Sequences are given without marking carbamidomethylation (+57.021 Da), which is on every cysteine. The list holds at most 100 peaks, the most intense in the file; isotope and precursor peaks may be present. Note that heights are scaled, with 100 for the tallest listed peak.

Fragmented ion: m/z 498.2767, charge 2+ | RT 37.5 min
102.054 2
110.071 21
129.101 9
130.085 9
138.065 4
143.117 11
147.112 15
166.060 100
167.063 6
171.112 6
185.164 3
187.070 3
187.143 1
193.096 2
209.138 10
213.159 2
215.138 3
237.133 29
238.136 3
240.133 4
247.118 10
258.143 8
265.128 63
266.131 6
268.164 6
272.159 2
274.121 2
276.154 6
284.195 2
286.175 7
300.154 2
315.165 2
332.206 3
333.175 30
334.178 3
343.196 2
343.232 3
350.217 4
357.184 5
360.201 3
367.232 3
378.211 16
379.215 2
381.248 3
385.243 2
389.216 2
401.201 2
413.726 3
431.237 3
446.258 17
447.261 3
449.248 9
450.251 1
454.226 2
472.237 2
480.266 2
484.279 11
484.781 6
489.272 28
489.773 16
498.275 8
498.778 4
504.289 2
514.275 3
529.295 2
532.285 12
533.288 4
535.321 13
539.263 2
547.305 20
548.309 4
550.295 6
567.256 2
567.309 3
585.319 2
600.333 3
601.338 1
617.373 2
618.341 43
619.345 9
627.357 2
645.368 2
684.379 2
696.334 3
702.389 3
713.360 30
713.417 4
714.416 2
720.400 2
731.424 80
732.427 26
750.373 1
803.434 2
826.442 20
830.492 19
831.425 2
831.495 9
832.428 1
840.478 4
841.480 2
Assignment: [Formyl]-HVLATLGEK
Confidence: 90%
Mods: formylation on the N-terminus | Monoisotopic mass: 994.5447 Da | Precursor error: -5.9 ppm | Bonds covered: 8 of 8 | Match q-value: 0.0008 | Observed mass: 994.539 Da | Residues the ladder does not order: none
Annotation:
166.060: b1
731.424: y7
265.128: b2
618.341: y6
333.175: y3
237.133: a2
489.272: p-H2O^2
732.427: y7 13C
110.071: Imm-H
547.305: y5
830.492: y8
446.258: y4
378.211: b3
489.773: p-H2O^2 13C
147.112: y1
532.285: b5-H2O
143.117: internal LG-CO
247.118: b2-H2O
619.345: y6 13C
831.495: y8 13C
130.085: y1-NH3
449.248: b4
129.101: y1-H2O
498.275: p^2
258.143: y2-H2O
286.175: internal LAT
171.112: internal LG
550.295: b5
266.131: b2 13C
276.154: y2
268.164: internal LAT-H2O
167.063: b1 13C
138.065: a1
498.778: p^2 13C
713.417: y7-H2O
350.217: a3
548.309: y5 13C
533.288: b5-H2O 13C
600.333: y6-H2O
334.178: y3 13C
185.164: internal VL-CO
360.201: b3-H2O
702.389: b7-H2O
215.138: internal TL
431.237: b4-H2O
238.136: a2 13C
447.261: y4 13C
187.070: internal GE
379.215: b3 13C
645.368: b6-H2O
401.201: internal TLGE
529.295: y5-H2O
284.195: internal VLA
343.196: internal ATLG
315.165: y3-H2O
272.159: internal TLG
720.400: b7
714.416: y7-H2O 13C
102.054: Imm-E
300.154: internal LGE
831.425: b8-H2O
385.243: internal VLAT
213.159: internal VL
187.143: internal TL-CO
450.251: b4 13C
832.428: b8-H2O 13C
601.338: y6-H2O 13C

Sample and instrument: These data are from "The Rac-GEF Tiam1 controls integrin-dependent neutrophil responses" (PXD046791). The material is from Mus musculus. Conditions of this sample: material: neutrophils; treatment: fMLP; bait GST-Rac1-G15A; extract: GST-Rac1-G15A pull-down, high-pH reversed-phase fractions. Digestion: trypsin. These are HCD spectra acquired on Orbitrap Fusion Lumos.